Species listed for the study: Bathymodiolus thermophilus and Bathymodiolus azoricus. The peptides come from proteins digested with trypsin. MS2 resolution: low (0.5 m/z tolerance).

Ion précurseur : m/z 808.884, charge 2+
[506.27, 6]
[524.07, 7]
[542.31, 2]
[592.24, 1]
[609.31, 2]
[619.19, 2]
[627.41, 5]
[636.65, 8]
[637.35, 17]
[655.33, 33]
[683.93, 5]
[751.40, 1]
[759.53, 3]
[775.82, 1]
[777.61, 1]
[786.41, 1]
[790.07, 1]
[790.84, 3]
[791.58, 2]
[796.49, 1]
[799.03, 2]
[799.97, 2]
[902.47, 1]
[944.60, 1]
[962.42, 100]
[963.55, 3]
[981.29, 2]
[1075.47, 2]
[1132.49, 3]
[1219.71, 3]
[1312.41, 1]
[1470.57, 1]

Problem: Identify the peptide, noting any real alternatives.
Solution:
#1 SYFSGIPNDPAYGTK | 0.99

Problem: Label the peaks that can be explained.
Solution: y9 (962.42); b6 (655.33); b6-H2O (637.35); y6 (636.65); b5-H2O (524.07); a6 (627.41); y13^2+ (683.93); y12 (1219.71); b9 (981.29); y10 (1075.47); b14 (1470.57)

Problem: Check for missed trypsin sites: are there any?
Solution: No, none.

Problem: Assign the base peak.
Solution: The ion observed at m/z 962.42 is y9. It represents the last 9 residues (PNDPAYGTK), charge 1+.

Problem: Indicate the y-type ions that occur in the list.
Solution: y6, y9, y10, y12 and y13.

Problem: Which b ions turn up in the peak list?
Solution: b6, b9 and b14.